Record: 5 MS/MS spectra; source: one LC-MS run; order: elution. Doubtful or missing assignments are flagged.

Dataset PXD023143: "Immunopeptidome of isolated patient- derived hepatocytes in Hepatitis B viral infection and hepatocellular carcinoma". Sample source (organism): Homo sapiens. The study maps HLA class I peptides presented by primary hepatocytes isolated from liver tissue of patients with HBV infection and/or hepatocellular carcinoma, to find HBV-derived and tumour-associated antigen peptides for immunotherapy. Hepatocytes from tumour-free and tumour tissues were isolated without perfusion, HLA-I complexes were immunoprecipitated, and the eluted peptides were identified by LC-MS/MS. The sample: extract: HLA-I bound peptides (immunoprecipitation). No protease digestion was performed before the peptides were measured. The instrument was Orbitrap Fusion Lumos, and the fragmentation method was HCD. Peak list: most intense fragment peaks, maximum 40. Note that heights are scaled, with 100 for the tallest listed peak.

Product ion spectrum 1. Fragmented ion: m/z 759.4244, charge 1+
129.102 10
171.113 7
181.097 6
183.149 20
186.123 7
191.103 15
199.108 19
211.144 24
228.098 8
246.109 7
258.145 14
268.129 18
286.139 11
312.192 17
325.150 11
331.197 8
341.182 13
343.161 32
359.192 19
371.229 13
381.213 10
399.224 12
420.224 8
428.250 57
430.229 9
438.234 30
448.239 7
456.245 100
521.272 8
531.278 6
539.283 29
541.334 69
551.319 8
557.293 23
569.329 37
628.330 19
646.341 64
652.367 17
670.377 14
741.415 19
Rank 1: IPTSGLTA - confident
Modifications: none; Chemical formula: C33H58N8O12; Error: -0.4 ppm; Matched intensity: 89%
Peak assignments: 171.113 (GL internal), 181.097 (PT-18 internal), 183.149 (a2), 191.103 (y2), 199.108 (PT internal), 211.144 (b2), 228.098 (TSG-18 internal), 246.109 (TSG internal), 258.145 (SGL internal), 268.129 (PTS-18 internal), 286.139 (PTS internal), 312.192 (b3), 343.161 (PTSG internal), 359.192 (TSGL internal), 371.229 (a4), 381.213 (b4-18), 399.224 (b4), 428.250 (a5), 430.229 (y5-18), 438.234 (b5-18), 448.239 (y5), 456.245 (b5), 531.278 (y6-18), 541.334 (a6), 551.319 (b6-18), 557.293 (PTSGLT internal), 569.329 (b6), 628.330 (y7-18), 646.341 (y7), 652.367 (b7-18), 670.377 (b7), 741.415 (precursor-18)

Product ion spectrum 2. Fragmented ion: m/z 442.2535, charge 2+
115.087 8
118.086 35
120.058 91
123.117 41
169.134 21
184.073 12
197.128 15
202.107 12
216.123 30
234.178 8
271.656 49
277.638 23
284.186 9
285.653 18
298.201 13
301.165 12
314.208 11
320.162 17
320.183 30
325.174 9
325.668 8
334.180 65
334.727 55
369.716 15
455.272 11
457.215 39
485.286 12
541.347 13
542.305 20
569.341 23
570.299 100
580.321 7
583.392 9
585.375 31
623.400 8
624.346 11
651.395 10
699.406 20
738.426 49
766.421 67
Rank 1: DGQRLPVV - probable
Modifications: none; Chemical formula: C38H66N12O12; Error: +0.1 ppm; Matched intensity: 43%
Peak assignments: 118.086 (y1), 285.653 (b5^2+), 314.208 (y3), 325.174 (b6-18^2+), 325.668 (b6-17^2+), 334.180 (b6^2+), 455.272 (GQRL internal), 457.215 (b4), 542.305 (a5), 570.299 (b5), 583.392 (y5), 738.426 (a7), 766.421 (b7)

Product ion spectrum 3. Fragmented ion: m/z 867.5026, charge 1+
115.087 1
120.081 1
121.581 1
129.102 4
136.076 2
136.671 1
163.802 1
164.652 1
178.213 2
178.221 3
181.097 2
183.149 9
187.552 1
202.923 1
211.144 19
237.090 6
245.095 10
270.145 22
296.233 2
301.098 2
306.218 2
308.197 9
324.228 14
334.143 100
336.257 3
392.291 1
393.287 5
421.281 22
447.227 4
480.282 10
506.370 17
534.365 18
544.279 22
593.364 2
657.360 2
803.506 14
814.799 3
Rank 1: LPLPLPM[Oxidation]A - probable
Modifications: oxidation on M7; Chemical formula: C41H70N8O10S; Error: +2.0 ppm; Matched intensity: 90%
Peak assignments: 183.149 (a2), 211.144 (b2), 237.090 (y2), 245.095 (PM[Oxidation] internal), 270.145 (y3-64), 296.233 (a3), 308.197 (PLP internal), 324.228 (b3), 334.143 (y3), 393.287 (a4), 421.281 (b4), 447.227 (y4), 480.282 (y5-64), 506.370 (a5), 534.365 (b5), 544.279 (y5), 593.364 (y6-64), 657.360 (y6), 803.506 (precursor-64)

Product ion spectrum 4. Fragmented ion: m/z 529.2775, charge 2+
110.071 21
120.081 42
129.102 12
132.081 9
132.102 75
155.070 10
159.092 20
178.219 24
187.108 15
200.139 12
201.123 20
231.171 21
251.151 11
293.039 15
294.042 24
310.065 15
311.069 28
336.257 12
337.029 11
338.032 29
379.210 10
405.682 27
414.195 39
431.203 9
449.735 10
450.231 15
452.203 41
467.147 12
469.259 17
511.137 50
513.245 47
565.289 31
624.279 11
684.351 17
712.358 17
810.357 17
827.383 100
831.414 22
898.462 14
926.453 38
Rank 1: WQHLFDVI - probable
Modifications: none; Chemical formula: C52H72N12O12; Error: +1.1 ppm; Matched intensity: 59%
Peak assignments: 110.071 (imm H), 120.081 (imm F), 132.102 (y1), 159.092 (imm W), 231.171 (y2), 251.151 (HL internal), 379.210 (QHL internal), 405.682 (b6-17^2+), 414.195 (b6^2+), 452.203 (b3), 513.245 (HLFD internal), 565.289 (b4), 712.358 (b5), 810.357 (b6-17), 827.383 (b6), 898.462 (a7), 926.453 (b7)

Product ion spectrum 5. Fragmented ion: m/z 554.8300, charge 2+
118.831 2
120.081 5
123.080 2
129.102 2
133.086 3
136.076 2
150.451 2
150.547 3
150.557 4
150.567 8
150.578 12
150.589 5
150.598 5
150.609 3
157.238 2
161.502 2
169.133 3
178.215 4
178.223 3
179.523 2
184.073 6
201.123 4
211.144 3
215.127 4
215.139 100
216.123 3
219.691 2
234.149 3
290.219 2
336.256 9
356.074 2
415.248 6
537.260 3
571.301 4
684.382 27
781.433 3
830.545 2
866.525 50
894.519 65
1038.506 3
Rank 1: none found